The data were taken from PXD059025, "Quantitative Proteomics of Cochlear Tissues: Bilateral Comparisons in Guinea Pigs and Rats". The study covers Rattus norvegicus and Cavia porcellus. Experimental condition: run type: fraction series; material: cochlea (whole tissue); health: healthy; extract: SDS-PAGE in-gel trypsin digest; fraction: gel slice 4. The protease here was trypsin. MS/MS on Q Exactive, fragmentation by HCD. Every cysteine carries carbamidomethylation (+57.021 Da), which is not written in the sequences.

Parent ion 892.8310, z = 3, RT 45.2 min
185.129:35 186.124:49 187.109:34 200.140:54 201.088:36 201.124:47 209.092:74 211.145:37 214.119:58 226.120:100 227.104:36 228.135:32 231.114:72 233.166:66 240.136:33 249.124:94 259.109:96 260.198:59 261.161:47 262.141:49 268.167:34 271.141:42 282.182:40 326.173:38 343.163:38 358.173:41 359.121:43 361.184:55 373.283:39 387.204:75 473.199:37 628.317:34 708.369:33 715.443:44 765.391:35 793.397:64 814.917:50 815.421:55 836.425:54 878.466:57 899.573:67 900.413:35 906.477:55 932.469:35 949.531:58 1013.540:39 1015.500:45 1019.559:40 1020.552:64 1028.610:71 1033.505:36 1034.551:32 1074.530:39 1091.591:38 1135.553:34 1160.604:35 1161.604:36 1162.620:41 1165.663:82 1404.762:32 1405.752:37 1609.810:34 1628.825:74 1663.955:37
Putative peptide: NKDDQVTVIGAGVTLHEALAAAELLK (90%)
Modifications: none
Formula: C117H198N32O39
Backbone bonds with an ion: 9 of 25
From protein: transketolase (TKT, H0UT42)
Location: 467-492
Protein's organism: Cavia porcellus
Precursor neutral mass: 2675.471 Da
Order not shown by the fragments: N1-D3, Q5-I9, G10-L15, A18-L19, A20-E23, L25-K26
Fragment ions:
185.129 35 none
186.124 49 none
187.109 34 none
200.140 54 none
201.088 36 none
201.124 47 none
209.092 74 none
211.145 37 none
214.119 58 none
226.120 100 b2-NH3
227.104 36 none
228.135 32 none
231.114 72 none
233.166 66 none
240.136 33 none
249.124 94 none
259.109 96 none
260.198 59 y2
261.161 47 none
262.141 49 none
268.167 34 none
271.141 42 none
282.182 40 none
326.173 38 none
343.163 38 none
358.173 41 b3
359.121 43 none
361.184 55 none
373.283 39 y3
387.204 75 none
473.199 37 b4
628.317 34 none
708.369 33 none
715.443 44 y7
765.391 35 none
793.397 64 none
814.917 50 none
815.421 55 none
836.425 54 none
878.466 57 none
899.573 67 y9
900.413 35 none
906.477 55 none
932.469 35 none
949.531 58 none
1013.540 39 b9
1015.500 45 none
1019.559 40 none
1020.552 64 none
1028.610 71 y10
1033.505 36 none
1034.551 32 none
1074.530 39 none
1091.591 38 none
1135.553 34 none
1160.604 35 none
1161.604 36 none
1162.620 41 none
1165.663 82 y11
1404.762 32 none
1405.752 37 none
1609.810 34 none
1628.825 74 none
1663.955 37 y17